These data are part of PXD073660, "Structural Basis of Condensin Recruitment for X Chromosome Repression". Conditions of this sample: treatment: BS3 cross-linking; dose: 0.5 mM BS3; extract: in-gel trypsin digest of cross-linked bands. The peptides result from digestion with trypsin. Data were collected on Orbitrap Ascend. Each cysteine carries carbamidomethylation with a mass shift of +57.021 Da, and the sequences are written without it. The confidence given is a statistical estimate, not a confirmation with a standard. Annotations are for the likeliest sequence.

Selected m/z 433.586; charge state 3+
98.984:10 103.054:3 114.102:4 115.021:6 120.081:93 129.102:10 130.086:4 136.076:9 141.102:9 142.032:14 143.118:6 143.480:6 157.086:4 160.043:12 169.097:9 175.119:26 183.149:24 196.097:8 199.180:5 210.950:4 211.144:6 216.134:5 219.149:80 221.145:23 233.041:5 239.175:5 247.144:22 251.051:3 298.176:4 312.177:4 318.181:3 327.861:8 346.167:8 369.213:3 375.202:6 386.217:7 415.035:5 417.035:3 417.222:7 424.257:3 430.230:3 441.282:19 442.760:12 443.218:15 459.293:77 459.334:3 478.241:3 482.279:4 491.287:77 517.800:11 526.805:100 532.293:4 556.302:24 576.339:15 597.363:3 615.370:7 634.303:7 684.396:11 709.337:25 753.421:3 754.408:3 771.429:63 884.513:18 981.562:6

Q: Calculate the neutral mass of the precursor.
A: The calculation (m/z − 1.00728) × 3 returns 1297.736 Da.

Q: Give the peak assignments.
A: 175.119: y1 +R; 312.177: y2 +H; 443.218: y3 +M; 556.302: y4 +L; 684.396: y5 +K; 771.429: y6 +S; 386.217: y6++; 884.513: y7 +I; 442.760: y7++; 981.562: y8 +P; 491.287: y8++; 327.861: y8+++; 526.805: y9++ +A; 576.339: y10++ +V; 247.144: b2 +FV; 318.181: b3 +A; 753.421: y6-H2O; 754.408: y6-NH3; 482.279: y8-H2O++; 517.800: y9-H2O++; 219.149: a2; 141.102: internal AP-CO; 169.097: internal AP; 183.149: internal PI-CO; 211.144: internal PI; 216.134: internal SK; 298.176: internal PIS; 369.213: internal APIS; 120.081: immonium F

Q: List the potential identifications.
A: FVAPISKLMHR [0.99]